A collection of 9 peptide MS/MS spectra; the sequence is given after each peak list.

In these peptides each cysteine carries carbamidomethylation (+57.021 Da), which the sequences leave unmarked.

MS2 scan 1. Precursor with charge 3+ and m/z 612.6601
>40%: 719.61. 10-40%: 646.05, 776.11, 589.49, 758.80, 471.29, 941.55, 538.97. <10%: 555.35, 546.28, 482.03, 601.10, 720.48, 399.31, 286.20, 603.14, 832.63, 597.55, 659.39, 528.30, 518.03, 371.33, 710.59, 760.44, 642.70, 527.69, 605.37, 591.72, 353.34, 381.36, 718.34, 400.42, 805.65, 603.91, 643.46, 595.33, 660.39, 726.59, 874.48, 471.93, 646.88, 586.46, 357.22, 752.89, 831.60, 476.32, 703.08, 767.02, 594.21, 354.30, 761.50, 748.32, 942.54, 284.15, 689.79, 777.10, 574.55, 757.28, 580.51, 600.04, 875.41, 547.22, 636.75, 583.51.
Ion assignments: 538.97 = y8++, 589.49 = y9++ +T, 646.05 = y10++ +L, 719.61 = y11++ +F, 776.11 = y12++ +L, 832.63 = y13++ +L, 555.35 = y13+++, 286.20 = b3 +GDL, 399.31 = b4 +L, 546.28 = b5 +F, 659.39 = b6 +L, 760.44 = b7 +T, 597.55 = b10++ +NYR, 726.59 = b12++ +EE, 528.30 = b5-H2O, 547.22 = b5 iso1, 660.39 = b6 iso1, 761.50 = b7 iso1
Best match: GDLLFLTNYREEPIR [very strong]
Intensity explained: 63%
Residues the ladder does not order: G1-D2, N8-R10, P13-R15

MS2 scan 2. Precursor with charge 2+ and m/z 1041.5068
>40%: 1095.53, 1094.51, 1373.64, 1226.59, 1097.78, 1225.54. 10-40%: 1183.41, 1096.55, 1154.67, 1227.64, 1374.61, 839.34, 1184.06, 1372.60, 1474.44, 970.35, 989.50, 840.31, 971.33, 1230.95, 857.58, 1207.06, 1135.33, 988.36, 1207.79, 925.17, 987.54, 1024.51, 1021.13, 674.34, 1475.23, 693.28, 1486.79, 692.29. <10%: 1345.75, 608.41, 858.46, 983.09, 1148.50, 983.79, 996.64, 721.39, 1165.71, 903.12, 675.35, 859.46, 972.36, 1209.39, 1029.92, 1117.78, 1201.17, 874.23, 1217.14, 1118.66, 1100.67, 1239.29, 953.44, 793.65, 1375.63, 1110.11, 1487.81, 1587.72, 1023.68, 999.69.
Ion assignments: 608.41 = y5, 721.39 = y6 +I, 1094.51 = y9 +PFE, 1225.54 = y10 +M, 1372.60 = y11 +F, 988.36 = b8, 692.29 = b6-H2O, 839.34 = b7-H2O, 970.35 = b8-H2O, 840.31 = b7-H2O iso1, 971.33 = b8-H2O iso1
Best match: SFTCTLFMPFEIFNSIK [strong]
Intensity explained: 24%
Residues the ladder does not order: S1-L6, P9-E11, F13-K17

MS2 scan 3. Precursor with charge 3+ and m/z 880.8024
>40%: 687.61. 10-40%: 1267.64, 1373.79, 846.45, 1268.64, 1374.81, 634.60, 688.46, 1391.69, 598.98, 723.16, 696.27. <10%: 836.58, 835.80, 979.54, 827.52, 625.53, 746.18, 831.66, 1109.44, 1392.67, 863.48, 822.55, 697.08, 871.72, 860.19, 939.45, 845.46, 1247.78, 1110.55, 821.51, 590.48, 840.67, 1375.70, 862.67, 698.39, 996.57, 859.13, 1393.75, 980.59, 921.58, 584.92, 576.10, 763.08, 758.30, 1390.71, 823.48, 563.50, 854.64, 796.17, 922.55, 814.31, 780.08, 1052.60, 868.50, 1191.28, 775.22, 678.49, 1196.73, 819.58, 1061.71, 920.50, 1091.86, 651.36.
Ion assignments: 979.54 = y9, 1373.79 = y13, 687.61 = y13++, 723.16 = y14++ +A, 1196.73 = b11, 598.98 = b11++, 1267.64 = b12 +A, 634.60 = b12++, 996.57 = b20++, 1191.28 = b23++ +EFL, 1247.78 = b24++ +I, 980.59 = y9 iso1, 1268.64 = b12 iso1, 1374.81 = y13 iso1
Best match: NNENKSPLEVAAPPSLGSSVEFLIK [very strong]
Intensity explained: 48%
Residues the ladder does not order: N1-A11, P13-L16, G17-V20, E21-L23

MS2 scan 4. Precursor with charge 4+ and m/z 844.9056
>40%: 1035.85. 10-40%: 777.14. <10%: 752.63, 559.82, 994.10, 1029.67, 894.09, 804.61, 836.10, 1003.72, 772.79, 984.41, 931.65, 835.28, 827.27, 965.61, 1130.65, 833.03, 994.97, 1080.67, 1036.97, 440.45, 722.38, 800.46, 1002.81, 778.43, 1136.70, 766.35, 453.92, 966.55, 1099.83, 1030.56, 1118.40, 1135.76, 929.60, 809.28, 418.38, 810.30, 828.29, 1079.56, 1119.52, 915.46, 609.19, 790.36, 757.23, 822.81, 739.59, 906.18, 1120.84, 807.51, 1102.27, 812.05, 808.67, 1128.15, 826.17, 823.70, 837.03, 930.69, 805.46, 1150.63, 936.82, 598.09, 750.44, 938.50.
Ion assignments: 835.28 = y7, 559.82 = y10++ +PDA, 931.65 = y25+++, 1035.85 = y29+++, 1130.65 = b12
Best match: SGQPGGTIGDFITDRLDDANLDPDAPPHDTLR [strong]
Intensity explained: 42%
Residues the ladder does not order: S1-Q3, P4-T7, I8-I12, T13-D22, P23-A25, P26-R32

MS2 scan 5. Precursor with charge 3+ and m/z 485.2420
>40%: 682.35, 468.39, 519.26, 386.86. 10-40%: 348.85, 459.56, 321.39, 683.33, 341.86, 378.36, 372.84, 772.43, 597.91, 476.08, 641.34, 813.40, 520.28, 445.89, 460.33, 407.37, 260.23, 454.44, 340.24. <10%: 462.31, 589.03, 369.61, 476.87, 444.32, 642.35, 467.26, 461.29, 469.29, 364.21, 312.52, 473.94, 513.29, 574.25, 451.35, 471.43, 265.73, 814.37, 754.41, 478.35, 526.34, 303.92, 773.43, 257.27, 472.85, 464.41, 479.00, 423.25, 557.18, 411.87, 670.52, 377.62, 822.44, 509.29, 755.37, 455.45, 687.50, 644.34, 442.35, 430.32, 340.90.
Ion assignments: 260.23 = y2 +LK, 462.31 = y4 +SD, 519.26 = y5 +G, 682.35 = y6 +Y, 341.86 = y6++, 813.40 = y7 +M, 407.37 = y7++, 471.43 = y8++ +Q, 513.29 = b4, 641.34 = b5 +Q, 321.39 = b5++, 772.43 = b6 +M, 386.86 = b6++, 468.39 = b7++ +Y, 597.91 = b10++ +GSD, 754.41 = b6-H2O, 520.28 = y5 iso1, 642.35 = b5 iso1, 683.33 = y6 iso1, 773.43 = b6 iso1, 814.37 = y7 iso1
Best match: IRDQQMYGSDLK [very strong]
Intensity explained: 62%
Residues the ladder does not order: I1-Q4, S9-D10, L11-K12

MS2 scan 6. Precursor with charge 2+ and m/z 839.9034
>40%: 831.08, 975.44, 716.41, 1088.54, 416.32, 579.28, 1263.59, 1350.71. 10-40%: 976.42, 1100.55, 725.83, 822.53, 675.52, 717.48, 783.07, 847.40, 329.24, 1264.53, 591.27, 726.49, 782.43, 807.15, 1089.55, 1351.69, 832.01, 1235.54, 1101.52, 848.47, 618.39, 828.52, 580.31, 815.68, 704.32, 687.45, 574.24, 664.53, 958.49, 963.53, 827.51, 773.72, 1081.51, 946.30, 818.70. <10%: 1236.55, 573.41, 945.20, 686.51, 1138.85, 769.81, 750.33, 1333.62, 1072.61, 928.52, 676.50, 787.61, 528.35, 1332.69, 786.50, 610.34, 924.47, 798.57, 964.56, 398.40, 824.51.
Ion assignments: 329.24 = y3 +PGR, 416.32 = y4 +S, 579.28 = y5 +Y, 716.41 = y6 +H, 847.40 = y7 +M, 975.44 = y8 +Q, 1088.54 = y9 +I, 1235.54 = y10 +F, 618.39 = y10++, 675.52 = y11++ +N, 725.83 = y12++ +T, 782.43 = y13++ +L, 591.27 = b5, 704.32 = b6 +I, 963.53 = b8 +QM, 1100.55 = b9 +H, 1263.59 = b10 +Y, 1350.71 = b11 +S, 573.41 = b5-H2O, 574.24 = b5-NH3, 686.51 = b6-H2O, 687.45 = b6-NH3, 1333.62 = b11-NH3, 1072.61 = a9, 831.08 = precursor-H2O++, 580.31 = y5 iso1, 717.48 = y6 iso1, 848.47 = y7 iso1, 964.56 = b8 iso1, 976.42 = y8 iso1, 1089.55 = y9 iso1, 1101.52 = b9 iso1, 1236.55 = y10 iso1, 1264.53 = b10 iso1, 1351.69 = b11 iso1
Best match: DLTNFIQMHYSPGR [very strong]
Intensity explained: 75%
Residues the ladder does not order: P12-R14

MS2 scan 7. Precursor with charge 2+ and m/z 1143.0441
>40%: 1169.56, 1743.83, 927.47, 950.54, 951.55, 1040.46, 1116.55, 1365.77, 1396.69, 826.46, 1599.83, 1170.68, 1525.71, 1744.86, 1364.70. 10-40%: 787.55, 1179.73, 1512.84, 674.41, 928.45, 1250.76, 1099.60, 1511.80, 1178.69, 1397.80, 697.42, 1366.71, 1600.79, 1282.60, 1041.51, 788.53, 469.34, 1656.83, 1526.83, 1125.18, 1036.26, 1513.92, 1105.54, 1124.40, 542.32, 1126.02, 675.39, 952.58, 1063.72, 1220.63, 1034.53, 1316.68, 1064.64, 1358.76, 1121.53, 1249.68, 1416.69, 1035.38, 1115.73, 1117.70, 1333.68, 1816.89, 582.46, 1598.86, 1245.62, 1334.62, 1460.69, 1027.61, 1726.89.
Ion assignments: 469.34 = y3 +MYR, 582.46 = y4 +I, 697.42 = y5 +D, 826.46 = y6 +E, 927.47 = y7 +T, 1040.46 = y8 +L, 1169.56 = y9 +E, 1282.60 = y10 +I, 1396.69 = y11 +N, 1525.71 = y12 +E, 1656.83 = y13 +M, 1743.83 = y14 +S, 1099.60 = y18++, 542.32 = b5, 1116.55 = b10, 1245.62 = b11 +E, 1358.76 = b12 +L, 1816.89 = b16, 928.45 = y7 iso1, 1041.51 = y8 iso1, 1117.70 = b10 iso1, 1170.68 = y9 iso1, 1397.80 = y11 iso1, 1526.83 = y12 iso1, 1744.86 = y14 iso1
Best match: SLQNVSMENIELTEDIMYR [very strong]
Intensity explained: 48%
Organism: Magallana gigas
Residues the ladder does not order: L2-V5, M17-R19

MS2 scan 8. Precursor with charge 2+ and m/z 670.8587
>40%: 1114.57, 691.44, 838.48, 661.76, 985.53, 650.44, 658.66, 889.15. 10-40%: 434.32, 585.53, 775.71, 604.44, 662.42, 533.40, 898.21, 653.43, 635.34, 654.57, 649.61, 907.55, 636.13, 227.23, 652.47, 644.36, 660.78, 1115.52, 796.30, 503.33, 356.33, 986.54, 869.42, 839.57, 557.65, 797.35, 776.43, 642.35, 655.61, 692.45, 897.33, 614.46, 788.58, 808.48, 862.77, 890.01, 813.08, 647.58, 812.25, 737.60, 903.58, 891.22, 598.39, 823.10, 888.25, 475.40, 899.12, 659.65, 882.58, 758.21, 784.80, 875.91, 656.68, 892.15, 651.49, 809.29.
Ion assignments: 434.32 = y4, 533.40 = y5 +V, 604.44 = y6 +A, 691.44 = y7 +S, 838.48 = y8 +F, 985.53 = y9 +F, 1114.57 = y10 +E, 614.46 = y11++ +L, 227.23 = b2 +LL, 356.33 = b3 +E, 503.33 = b4 +F, 650.44 = b5 +F, 737.60 = b6 +S, 808.48 = b7 +A, 907.55 = b8 +V, 475.40 = a4, 661.76 = precursor-H2O++, 651.49 = b5 iso1, 692.45 = y7 iso1, 839.57 = y8 iso1, 986.54 = y9 iso1, 1115.52 = y10 iso1
Best match: LLEFFSAVDTAK [very strong]
Intensity explained: 50%
Residues the ladder does not order: D9-K12

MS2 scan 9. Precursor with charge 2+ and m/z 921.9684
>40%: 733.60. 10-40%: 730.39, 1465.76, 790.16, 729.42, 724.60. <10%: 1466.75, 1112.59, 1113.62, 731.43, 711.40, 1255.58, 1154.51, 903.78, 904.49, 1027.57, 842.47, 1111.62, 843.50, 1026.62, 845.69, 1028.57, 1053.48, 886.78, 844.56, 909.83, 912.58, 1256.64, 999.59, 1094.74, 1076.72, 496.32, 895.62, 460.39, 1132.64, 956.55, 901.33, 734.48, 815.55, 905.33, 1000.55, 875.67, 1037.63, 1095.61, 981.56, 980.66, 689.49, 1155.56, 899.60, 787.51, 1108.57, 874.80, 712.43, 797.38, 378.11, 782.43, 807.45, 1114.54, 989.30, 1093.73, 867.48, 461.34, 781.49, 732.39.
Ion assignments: 496.32 = y4, 711.40 = y6 +SQ, 1053.48 = y9 +ENV, 1154.51 = y10 +T, 1255.58 = y11 +T, 1465.76 = y13 +PL, 733.60 = y13++, 790.16 = y14++ +I, 378.11 = b3 +TYI, 689.49 = b6 +PLT, 1132.64 = b10, 724.60 = y13-H2O++, 712.43 = y6 iso1, 1155.56 = y10 iso1, 1256.64 = y11 iso1, 1466.75 = y13 iso1
Best match: TYIPLTTENVSQFMAK [strong]
Intensity explained: 50%
Residues the ladder does not order: T1-Y2, P4-L5, E8-V10, S11-Q12, F13-K16

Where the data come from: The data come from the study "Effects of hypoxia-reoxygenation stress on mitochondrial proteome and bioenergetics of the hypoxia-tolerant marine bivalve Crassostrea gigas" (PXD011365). organism=Magallana gigas. Digestion enzyme: trypsin. Fragment tolerance: 0.5 m/z.